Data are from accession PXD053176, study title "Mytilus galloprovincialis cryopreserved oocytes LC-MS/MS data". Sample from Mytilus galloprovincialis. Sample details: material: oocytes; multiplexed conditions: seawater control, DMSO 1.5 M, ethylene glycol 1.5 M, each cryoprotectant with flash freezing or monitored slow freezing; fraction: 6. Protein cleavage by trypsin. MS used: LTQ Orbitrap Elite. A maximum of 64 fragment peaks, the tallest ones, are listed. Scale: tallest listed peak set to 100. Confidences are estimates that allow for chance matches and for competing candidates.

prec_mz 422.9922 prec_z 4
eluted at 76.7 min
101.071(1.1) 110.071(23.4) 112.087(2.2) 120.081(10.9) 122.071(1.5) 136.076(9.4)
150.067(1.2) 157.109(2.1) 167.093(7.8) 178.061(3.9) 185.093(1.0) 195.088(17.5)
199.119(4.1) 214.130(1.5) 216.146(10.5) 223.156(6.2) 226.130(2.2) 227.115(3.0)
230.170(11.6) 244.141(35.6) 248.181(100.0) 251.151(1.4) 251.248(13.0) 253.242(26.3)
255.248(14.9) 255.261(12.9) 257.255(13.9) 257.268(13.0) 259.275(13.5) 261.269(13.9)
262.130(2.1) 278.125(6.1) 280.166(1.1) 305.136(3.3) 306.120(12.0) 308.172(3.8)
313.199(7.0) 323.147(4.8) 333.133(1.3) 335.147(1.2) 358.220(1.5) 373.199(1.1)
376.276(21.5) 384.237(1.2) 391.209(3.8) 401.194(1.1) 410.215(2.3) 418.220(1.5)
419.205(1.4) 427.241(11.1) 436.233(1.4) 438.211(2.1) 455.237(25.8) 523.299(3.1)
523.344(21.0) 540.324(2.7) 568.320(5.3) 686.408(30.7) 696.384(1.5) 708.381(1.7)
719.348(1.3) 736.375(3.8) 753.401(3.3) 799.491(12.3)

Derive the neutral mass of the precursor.
Take the m/z, subtract 1.00728, multiply what remains by 4, and you get 1687.940 Da.

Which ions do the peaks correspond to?
244.141,b2+
686.408,y3+
455.237,b4+
110.071,H immonium
376.276,y1+
523.344,y2+
799.491,y4+
230.170,cleaved tag
427.241,a4+
120.081,F immonium
216.146,a2+
136.076,Y immonium
313.199,a3+
568.320,b5+
323.147,QGH internal
736.375,b7-NH3+
308.172,GHI internal
753.401,b7+
227.115,b2-NH3+
540.324,a5+
226.130,b2-H2O+
112.087,R-NH3 immonium
438.211,b4-NH3+
696.384,b6+
436.233,LQGH internal
101.071,Q immonium

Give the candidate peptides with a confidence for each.
  RSPNLQGHIYFK(+229.16): 99%

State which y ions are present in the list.
y1, y2, y3 and y4.

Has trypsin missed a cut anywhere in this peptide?
Total missed: 1 (after R1).